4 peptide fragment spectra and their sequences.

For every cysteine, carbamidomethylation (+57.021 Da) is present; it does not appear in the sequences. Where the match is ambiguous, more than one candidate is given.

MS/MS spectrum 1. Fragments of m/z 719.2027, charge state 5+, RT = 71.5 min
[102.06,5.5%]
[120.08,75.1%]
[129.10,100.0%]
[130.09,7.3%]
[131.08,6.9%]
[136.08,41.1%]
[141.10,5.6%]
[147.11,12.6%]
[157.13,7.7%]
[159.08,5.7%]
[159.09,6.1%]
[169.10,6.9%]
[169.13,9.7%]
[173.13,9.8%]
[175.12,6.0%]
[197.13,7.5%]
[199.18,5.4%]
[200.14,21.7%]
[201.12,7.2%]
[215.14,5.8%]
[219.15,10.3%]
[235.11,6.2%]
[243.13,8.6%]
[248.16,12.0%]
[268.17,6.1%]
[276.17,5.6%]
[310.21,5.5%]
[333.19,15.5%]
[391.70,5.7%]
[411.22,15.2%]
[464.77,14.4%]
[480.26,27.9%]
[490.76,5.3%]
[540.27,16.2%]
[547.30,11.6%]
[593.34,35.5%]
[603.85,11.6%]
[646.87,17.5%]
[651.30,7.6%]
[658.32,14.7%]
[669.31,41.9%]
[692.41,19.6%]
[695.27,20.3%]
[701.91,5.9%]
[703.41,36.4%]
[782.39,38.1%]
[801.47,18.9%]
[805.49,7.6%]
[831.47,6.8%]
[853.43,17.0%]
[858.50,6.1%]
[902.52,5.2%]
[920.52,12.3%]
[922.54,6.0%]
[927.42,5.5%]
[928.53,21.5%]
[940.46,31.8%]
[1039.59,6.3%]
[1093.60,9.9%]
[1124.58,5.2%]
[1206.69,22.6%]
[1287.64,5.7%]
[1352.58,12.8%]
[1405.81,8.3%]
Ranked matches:
#1 AKPALEDLRQGLLPVLESFKVSFLSALEEYTK (fairly high, 90%)
PTMs: none; Monoisotopic mass: 3590.9600 Da; Bonds covered: 15 of 31; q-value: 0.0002; Protein: Apolipoprotein A-I (APOA1, P02647); Taxon: Homo sapiens
Fragment ions: y1-H2O+ (129.10), imm F (120.08), y5+ (669.31), imm Y (136.08), y6+ (782.39), b13++ (703.41), y8+ (940.46), b2+ (200.14), b15++ (801.47), b12++ (646.87), y7+ (853.43), y4+ (540.27), y3+ (411.22), y1+ (147.11), y2+ (248.16), internal-LS-CO (173.13), internal-PV-CO (169.13), internal-LE (243.13), b13+ (1405.81), y5-H2O+ (651.30), internal-PV (197.13), y1-NH3+ (130.09), internal-LS (201.12), internal-PA (169.10), internal-SA-CO (131.08), b19++ (1039.59), internal-SF (235.11), b17++ (922.54), internal-LE-CO (215.14), internal-SA (159.08), y6++ (391.70), y11+ (1287.64), internal-FK (276.17), internal-PA-CO (141.10), internal-LPV (310.21), imm E (102.06)
Likely co-fragmented peptide: ILGDMQPGDYFDLVLFGTR, charge 3, m/z 719.70; its peaks: y1+ (175.12), y3+ (333.19), y4+ (480.26), y5+ (593.34), b6+ (658.32), y6+ (692.41), y7+ (805.49), y8+ (920.52), b9+ (927.42), b12+ (1352.58)

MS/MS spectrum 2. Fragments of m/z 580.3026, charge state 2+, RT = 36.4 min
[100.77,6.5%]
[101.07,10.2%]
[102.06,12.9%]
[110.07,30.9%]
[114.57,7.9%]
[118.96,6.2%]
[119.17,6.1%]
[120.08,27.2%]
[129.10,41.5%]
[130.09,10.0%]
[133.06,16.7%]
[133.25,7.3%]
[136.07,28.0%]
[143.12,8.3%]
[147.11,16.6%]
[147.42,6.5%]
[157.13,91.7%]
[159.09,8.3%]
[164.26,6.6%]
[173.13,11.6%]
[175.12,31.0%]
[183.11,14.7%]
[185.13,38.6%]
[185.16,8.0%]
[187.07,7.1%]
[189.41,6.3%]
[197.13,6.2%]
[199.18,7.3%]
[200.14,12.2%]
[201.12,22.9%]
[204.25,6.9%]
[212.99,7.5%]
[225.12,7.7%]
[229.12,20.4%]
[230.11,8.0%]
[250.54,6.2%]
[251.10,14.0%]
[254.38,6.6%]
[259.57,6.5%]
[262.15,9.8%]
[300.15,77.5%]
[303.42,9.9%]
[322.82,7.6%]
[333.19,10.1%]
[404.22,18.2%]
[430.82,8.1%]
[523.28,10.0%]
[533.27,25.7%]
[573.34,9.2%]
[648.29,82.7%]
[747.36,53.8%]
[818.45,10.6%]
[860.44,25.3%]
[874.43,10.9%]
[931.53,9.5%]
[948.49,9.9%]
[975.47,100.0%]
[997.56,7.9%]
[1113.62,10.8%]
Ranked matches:
#1 AIDLVDEAASR (high, 99%)
PTMs: none; Monoisotopic mass: 1158.5881 Da; Bonds covered: 9 of 10; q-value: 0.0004; Protein: Chaperone protein ClpB (clpB, P9WPD1); Taxon: Mycobacterium tuberculosis
Fragment ions: y9+ (975.47), a2+ (157.13), y6+ (648.29), b3+ (300.15), y7+ (747.36), b2+ (185.13), y1+ (175.12), y5+ (533.27), y8+ (860.44), internal-ID-CO (201.12), internal-ID (229.12), y4+ (404.22), imm E (102.06), y3+ (333.19), y2+ (262.15), internal-AAS (230.11)

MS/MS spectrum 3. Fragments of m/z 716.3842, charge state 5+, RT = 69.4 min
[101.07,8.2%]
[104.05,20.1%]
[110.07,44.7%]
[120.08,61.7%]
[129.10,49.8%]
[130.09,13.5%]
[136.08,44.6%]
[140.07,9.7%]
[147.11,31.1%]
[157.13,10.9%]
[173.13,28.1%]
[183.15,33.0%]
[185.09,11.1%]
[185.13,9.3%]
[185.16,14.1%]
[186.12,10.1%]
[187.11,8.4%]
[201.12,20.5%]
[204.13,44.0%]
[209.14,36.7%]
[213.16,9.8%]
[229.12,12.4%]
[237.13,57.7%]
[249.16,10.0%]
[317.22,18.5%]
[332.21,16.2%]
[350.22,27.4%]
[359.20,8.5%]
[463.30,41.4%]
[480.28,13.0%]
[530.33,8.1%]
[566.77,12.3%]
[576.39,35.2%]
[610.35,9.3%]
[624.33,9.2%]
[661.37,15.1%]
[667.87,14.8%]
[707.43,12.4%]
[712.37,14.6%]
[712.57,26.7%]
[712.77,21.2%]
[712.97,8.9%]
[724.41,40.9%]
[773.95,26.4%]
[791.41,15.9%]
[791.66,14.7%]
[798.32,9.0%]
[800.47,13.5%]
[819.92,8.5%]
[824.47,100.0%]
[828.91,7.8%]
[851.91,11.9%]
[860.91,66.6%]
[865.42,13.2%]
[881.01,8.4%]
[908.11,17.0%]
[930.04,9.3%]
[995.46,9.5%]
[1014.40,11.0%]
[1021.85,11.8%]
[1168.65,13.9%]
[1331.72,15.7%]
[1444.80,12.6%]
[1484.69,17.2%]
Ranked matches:
#1 HVIILMTDGLHNM(ox)GGDPITVIDEIRDLLYIGK (high, 98%)
PTMs: oxidation on M13; Monoisotopic mass: 3576.8684 Da; Bonds covered: 16 of 31; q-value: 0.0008; Protein: Complement factor B (CFB, P00751); Taxon: Homo sapiens
Fragment ions: y14++ (824.47), b16++ (860.91), b2+ (237.13), y1-H2O+ (129.10), imm H (110.07), imm Y (136.08), y2+ (204.13), b4+ (463.30), y12++ (724.41), a2+ (209.14), b5+ (576.39), y1+ (147.11), internal-TV-CO (173.13), b3+ (350.22), y13++ (773.95), internal-TV (201.12), imm M (104.05), y3+ (317.22), b3-H2O+ (332.21), y11++ (667.87), internal-VI-CO (185.16), y1-NH3+ (130.09), y4+ (480.28), b6+ (707.43), internal-ID (229.12), b16-H2O++ (851.91), y2-H2O+ (186.12), internal-VI (213.16), y10++ (610.35), parent-NH3^5 (712.97), y15++ (881.01), y2-NH3+ (187.11)

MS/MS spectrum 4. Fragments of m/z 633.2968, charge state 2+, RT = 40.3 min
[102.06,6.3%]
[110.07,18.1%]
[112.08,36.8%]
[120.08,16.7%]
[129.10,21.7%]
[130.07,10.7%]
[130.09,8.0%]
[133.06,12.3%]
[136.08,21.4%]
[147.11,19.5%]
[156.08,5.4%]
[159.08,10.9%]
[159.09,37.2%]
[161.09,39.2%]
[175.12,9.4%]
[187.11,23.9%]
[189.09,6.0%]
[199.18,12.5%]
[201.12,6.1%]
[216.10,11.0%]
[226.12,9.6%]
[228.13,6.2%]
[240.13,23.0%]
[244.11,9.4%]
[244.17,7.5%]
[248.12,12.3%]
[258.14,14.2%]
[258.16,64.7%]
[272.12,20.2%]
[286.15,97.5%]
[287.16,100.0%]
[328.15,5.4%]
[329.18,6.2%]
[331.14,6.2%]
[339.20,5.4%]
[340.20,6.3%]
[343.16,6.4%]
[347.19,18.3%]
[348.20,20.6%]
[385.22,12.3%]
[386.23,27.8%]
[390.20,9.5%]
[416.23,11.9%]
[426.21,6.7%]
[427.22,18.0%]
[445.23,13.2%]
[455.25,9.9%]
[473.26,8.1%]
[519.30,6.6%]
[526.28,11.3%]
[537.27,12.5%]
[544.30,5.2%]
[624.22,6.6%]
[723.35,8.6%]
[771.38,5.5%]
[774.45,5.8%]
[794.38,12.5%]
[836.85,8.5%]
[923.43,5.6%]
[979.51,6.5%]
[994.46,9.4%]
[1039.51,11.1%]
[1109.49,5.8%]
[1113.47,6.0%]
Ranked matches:
#1 RDAEAWFNEK (high, 98%)
PTMs: none; Monoisotopic mass: 1264.5836 Da; Bonds covered: 8 of 9; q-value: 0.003
Fragment ions: imm W (159.09), y1-H2O+ (129.10), y1+ (147.11), imm F (120.08), y2-H2O+ (258.14), y4+ (537.27), y6+ (794.38), y3+ (390.20), y8+ (994.46), y5+ (723.35), y1-NH3+ (130.09), imm E (102.06), y9+ (1109.49), y7+ (923.43)

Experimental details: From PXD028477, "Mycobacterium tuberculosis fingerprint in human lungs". Species in the dataset: Homo sapiens and Mycobacterium tuberculosis H37Rv. Protease used: trypsin. The instrument used was Q Exactive HF-X.